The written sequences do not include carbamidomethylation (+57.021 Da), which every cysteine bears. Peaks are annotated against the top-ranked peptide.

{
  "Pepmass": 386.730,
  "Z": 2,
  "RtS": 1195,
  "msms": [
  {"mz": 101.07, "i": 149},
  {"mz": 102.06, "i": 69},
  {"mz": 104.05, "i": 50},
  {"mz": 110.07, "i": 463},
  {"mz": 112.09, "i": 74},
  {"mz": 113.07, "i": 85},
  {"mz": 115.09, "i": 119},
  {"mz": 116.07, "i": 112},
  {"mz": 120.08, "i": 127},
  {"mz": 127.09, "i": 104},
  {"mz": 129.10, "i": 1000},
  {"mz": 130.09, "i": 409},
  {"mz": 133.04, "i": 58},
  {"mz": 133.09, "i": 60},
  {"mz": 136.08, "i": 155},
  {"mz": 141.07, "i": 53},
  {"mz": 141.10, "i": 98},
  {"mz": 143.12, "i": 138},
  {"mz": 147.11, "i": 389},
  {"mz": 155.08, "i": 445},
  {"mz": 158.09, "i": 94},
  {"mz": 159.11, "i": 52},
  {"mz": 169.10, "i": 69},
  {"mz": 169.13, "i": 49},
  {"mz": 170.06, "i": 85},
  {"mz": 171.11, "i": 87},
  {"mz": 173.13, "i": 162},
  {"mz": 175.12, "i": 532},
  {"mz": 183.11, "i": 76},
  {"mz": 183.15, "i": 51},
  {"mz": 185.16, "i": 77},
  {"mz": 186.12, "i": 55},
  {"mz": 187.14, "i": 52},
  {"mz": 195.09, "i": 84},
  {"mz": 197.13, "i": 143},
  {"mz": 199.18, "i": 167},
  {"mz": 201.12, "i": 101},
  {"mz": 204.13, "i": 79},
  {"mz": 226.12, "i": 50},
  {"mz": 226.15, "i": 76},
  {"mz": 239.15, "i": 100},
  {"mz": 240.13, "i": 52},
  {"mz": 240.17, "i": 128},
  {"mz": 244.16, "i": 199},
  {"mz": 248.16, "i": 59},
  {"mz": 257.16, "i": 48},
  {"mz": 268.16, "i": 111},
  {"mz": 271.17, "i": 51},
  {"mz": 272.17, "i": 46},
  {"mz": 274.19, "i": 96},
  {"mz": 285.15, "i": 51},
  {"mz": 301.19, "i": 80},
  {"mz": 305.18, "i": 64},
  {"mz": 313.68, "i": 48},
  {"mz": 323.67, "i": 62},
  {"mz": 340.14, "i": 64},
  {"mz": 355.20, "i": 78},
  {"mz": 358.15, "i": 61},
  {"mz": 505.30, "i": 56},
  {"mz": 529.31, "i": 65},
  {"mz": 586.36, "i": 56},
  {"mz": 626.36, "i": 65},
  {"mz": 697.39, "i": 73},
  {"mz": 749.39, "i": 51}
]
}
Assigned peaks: no ion series assigned
Best match: no confident match
Precursor neutral mass: 771.445 Da

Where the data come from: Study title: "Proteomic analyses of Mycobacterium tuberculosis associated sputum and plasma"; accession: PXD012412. The study covers Mycobacterium tuberculosis and Homo sapiens. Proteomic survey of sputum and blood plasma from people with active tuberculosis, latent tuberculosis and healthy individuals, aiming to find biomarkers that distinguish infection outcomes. The sample: extract: FASP tryptic digest. Protease: trypsin. The instrument in this experiment was Q Exactive; ions were fragmented by HCD.